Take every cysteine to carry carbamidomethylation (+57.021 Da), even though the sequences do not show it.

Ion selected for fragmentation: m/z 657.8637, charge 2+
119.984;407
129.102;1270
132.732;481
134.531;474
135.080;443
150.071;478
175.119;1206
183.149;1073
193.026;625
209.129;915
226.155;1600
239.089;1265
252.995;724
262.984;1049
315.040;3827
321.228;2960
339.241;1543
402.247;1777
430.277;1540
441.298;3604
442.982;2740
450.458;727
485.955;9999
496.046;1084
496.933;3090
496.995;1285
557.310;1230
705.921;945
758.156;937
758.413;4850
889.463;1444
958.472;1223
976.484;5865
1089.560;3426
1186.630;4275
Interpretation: KPISMVGAEQVR
Reliability: 0.99
Mods: none
Molecular formula: C56H99N17O17S
Calculated mass: 1313.7126 Da
Precursor error: +0.2 ppm
Order not shown by the fragments: V6-E9, Q10-V11
Labelled peaks: y1 (175.119), b2-NH3 (209.129), b2 (226.155), b3-H2O (321.228), b3 (339.241), y3 (402.247), b5 (557.310), y7 (758.413), y8 (889.463), y9-H2O (958.472), y9 (976.484), y10 (1089.560), y11 (1186.630)

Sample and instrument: The specimen is from Homo sapiens. Dissociation method: HCD.